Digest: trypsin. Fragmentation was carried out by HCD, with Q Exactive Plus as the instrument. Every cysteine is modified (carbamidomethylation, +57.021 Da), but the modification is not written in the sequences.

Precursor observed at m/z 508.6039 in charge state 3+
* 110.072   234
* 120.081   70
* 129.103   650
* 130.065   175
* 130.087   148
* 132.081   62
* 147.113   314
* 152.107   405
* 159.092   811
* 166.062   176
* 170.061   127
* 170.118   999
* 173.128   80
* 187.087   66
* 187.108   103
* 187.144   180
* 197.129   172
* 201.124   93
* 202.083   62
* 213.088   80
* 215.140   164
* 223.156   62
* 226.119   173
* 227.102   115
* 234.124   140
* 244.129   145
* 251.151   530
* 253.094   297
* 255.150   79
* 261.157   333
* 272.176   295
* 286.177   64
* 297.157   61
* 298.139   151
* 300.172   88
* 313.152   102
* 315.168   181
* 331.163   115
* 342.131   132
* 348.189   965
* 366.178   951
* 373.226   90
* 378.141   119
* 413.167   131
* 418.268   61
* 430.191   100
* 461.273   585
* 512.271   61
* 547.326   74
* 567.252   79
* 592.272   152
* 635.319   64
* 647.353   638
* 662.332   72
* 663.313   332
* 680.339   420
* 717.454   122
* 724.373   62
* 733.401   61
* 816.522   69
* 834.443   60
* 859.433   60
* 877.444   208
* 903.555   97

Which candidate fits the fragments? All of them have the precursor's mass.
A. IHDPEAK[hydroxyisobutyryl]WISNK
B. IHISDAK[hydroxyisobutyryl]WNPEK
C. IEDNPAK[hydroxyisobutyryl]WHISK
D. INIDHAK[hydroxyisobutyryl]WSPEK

Best fit: A

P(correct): 0.90
Matched peaks: y1 = 147.113, y2 = 261.157, y3 = 348.189, y4 = 461.273, y5 = 647.353, b2 = 251.151, b3 = 366.178, b5 = 592.272, b6 = 663.313, b7 = 877.444, y1-18 = 129.103, y1-17 = 130.087, y2-17 = 244.129, y3-17 = 331.163, b7-18 = 859.433, b11-18(2+) = 680.339, a2 = 223.156, a6 = 635.319, internal-IS-28 = 173.128, internal-IS = 201.124, internal-SN = 202.083, internal-DP = 213.088, internal-PE = 227.102, internal-HD = 253.094, internal-WI-28 = 272.176, internal-AK[hydroxyisobutyryl] = 286.177, internal-ISN-18 = 297.157, internal-PEA = 298.139, internal-WI = 300.172, internal-ISN = 315.168, internal-DPE = 342.131, internal-DPEA = 413.167, internal-PEAK[hydroxyisobutyryl] = 512.271, imm H = 110.072, imm W = 159.092